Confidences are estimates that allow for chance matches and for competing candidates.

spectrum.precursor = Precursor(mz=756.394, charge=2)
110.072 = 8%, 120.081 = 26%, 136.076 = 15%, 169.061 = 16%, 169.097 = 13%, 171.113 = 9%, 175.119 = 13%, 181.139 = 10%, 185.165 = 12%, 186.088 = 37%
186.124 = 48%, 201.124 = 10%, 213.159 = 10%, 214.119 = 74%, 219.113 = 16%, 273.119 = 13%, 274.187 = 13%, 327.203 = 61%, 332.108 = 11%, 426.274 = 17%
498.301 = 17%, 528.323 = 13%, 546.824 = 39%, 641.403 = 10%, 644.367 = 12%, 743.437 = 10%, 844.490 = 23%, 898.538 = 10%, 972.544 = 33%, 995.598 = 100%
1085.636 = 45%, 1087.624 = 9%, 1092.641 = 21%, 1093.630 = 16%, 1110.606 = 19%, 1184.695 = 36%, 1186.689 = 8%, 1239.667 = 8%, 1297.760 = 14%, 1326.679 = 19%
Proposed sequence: GQSEDPGSLLSLFR(+6.02), near certain
Matched intensity: 34%
Bond coverage: 8 of 13
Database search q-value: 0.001
Source protein: Amino acid transporter heavy chain SLC3A2 (SLC3A2, P08195)
Species: Homo sapiens
Stretches of unproven order: G1-Q2, G7-L9, S11-F13
Matched peaks: y1 at 181.139 | y4 at 528.323 | y5 at 641.403 | y8 at 898.538 | y9 at 995.598 | y9(2+) at 498.301 | y10 at 1110.606 | y11 at 1239.667 | y12 at 1326.679 | b2 at 186.088 | b3 at 273.119 | b2-17 at 169.061 | SED internal at 332.108 | immonium F at 120.081

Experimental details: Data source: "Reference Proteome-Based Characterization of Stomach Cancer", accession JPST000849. Taxonomy: Homo sapiens. Proteins were proteolysed with trypsin. Precursors were fragmented using HCD; instrument: Q Exactive.